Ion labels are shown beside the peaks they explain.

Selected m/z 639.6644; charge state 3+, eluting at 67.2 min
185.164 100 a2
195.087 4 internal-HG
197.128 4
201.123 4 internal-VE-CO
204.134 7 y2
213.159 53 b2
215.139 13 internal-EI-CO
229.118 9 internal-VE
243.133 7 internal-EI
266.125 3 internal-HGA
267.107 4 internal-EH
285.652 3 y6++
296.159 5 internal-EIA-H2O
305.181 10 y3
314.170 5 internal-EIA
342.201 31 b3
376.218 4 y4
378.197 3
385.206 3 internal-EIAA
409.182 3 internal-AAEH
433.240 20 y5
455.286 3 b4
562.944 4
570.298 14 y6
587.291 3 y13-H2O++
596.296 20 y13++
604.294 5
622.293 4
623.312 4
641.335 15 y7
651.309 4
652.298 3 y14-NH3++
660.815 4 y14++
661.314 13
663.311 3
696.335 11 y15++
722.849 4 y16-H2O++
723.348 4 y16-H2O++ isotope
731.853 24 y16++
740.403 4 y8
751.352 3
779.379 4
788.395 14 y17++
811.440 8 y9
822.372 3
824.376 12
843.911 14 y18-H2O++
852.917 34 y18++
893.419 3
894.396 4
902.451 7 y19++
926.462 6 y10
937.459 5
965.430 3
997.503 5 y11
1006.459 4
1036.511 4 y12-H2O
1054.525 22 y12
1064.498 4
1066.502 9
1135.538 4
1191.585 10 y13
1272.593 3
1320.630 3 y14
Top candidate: LVEIAAEHGADAVAHGATGK (high)
Mods: none
Monoisotopic mass: 1915.9752 Da
Backbone bonds with an ion: 18 of 19
Protein's organism: Ruegeria pomeroyi
Measured neutral mass: 1915.971 Da
Order not fixed by the main ion series: G19-K20

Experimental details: Species listed for the study: Alteromonas macleodii and Ruegeria pomeroyi DSS-3. Sample conditions: strain: DSS-3; material: cells; medium: acetate. The sample was digested using trypsin. The experiment used Orbitrap Fusion as its mass spectrometer.